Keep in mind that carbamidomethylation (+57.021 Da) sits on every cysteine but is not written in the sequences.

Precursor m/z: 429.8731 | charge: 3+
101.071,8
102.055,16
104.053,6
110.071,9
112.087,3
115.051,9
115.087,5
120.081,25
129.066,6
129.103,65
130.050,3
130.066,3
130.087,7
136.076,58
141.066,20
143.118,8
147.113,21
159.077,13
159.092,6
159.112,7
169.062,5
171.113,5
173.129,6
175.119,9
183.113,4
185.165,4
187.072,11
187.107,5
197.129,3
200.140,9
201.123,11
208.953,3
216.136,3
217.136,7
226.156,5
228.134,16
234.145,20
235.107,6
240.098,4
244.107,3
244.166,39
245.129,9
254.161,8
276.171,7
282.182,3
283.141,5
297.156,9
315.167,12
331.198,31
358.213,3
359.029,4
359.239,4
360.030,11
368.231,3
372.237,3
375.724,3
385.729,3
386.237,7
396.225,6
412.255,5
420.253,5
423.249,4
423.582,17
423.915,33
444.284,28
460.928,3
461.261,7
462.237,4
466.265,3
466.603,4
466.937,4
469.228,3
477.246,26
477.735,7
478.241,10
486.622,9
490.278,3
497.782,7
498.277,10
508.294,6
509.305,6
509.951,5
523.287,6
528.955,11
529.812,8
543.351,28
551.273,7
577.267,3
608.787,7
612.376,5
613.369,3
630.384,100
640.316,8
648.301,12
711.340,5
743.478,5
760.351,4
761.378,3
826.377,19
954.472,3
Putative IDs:
* ADFKN(+0.98)AYGWSK (0.99)
PTMs: deamidation on N5 | Precursor error: +3.3 ppm | Bonds covered: 9 of 10 | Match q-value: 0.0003
What each peak is:
- 120.081: Imm-F
- 129.103: y1-H2O
- 130.087: y1-NH3
- 136.076: Imm-Y
- 147.113: y1
- 159.077: a2
- 159.092: Imm-W
- 169.062: b2-H2O
- 187.072: b2
- 216.136: y2-H2O
- 234.145: y2
- 315.167: internal KN(+0.98)A
- 462.237: b4
- 469.228: y8-NH3^2+
- 477.246: y4
- 477.735: y8^2+
- 551.273: y9^2+
- 577.267: b5
- 608.787: y10^2+
- 640.316: y5
- 648.301: b6
- 826.377: y7
- 954.472: y8

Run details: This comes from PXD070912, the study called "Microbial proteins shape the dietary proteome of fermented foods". Sample details: material: tempeh; extract: SDS lysate, S-Trap tryptic peptides. Cleaved with trypsin. Mass spectrometer: Orbitrap Exploris 480. Fragmentation method: HCD.